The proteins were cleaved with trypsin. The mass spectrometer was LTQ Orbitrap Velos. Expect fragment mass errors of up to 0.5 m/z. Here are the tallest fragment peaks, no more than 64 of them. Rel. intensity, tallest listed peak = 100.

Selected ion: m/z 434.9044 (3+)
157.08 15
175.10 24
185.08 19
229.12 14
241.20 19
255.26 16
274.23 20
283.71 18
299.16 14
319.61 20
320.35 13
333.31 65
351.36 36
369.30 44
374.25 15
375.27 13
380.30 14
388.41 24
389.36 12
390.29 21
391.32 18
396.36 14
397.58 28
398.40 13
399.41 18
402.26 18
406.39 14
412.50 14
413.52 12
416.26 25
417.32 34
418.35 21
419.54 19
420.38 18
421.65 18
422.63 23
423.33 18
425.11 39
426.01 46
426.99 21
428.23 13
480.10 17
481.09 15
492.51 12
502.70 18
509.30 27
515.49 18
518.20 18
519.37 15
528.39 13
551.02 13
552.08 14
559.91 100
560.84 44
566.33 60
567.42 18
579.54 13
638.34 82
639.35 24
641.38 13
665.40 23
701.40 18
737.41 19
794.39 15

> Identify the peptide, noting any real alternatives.
#1 AINPLEVEYVR: 99%

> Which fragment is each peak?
{"a2 or y1-H2O": 157.08, "y1": 175.10, "b2": 185.08, "b5²⁺": 255.26, "y2": 274.23, "b3": 299.16, "y5²⁺": 333.31, "b7²⁺": 369.30, "y8²⁺": 502.70, "b5": 509.30, "b9²⁺": 515.49, "y9²⁺": 559.91, "y4": 566.33, "y4+i": 567.42, "b6": 638.34, "b6+i": 639.35, "y5": 665.40, "b7": 737.41, "y6": 794.39}

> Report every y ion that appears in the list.
y1, y2, y4, y5, y6, y8 and y9.

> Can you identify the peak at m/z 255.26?
The ion b5²⁺ accounts for m/z 255.26: the first 5 residues (AINPL), charge 2+.

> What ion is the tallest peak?
m/z 559.91 corresponds to y9²⁺, i.e. the last 9 residues (NPLEVEYVR), charge 2+.

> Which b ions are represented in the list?
b2, b3, b5, b6, b7 and b9.